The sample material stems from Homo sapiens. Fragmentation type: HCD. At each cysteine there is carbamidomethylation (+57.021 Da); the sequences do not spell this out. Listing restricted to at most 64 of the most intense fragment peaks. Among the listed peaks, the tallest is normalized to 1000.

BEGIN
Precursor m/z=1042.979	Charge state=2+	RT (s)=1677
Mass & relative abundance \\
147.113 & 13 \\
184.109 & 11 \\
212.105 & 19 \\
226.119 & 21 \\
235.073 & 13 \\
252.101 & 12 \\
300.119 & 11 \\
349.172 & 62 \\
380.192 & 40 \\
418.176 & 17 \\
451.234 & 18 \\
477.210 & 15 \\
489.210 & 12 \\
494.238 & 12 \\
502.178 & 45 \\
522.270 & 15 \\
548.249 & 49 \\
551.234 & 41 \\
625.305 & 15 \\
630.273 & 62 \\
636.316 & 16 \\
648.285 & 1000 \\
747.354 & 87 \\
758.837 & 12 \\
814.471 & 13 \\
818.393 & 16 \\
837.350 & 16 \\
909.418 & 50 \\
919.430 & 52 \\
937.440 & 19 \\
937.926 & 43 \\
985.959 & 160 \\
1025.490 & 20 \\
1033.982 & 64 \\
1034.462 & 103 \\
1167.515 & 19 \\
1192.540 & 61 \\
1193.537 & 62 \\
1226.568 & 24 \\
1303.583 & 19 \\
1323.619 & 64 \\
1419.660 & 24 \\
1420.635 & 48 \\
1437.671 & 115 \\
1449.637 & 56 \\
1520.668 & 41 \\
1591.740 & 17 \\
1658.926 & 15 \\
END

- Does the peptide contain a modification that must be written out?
  None to report.

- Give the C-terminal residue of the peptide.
  Lysine, written K.

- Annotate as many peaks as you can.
  - y1, 147.113
- y3, 349.172
- y5, 551.234
- y6, 648.285
- y7, 747.354
- y8, 818.393
- y9, 919.430
- y10, 1034.462
- y12, 1192.540
- y14, 1449.637
- y15, 1520.668
- y19^2, 937.440
- y20^2, 985.959
- b2, 212.105
- b5, 494.238
- b7, 636.316
- b15, 1437.671
- y6-18, 630.273
- y13-17, 1303.583
- b3-17, 252.101
- b5-17, 477.210
- b6-17, 548.249
- b15-18, 1419.660
- b15-17, 1420.635
- a2, 184.109
- p-18^2, 1033.982
- int(PQ), 226.119
- int(PSD), 300.119
- int(PGPQ), 380.192
- int(PGPQA), 451.234
- int(PSDSD), 502.178
- int(PGPQAA), 522.270
- y12+i, 1193.537

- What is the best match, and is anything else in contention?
  NPGPQAAEQGTDTAVPSDSDK
Reliability: high, 99%

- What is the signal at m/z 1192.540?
  The ion y12 gives the peak at m/z 1192.540; it corresponds to the last 12 residues (GTDTAVPSDSDK), charge 1+.

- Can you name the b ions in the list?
  b2, b5, b7 and b15.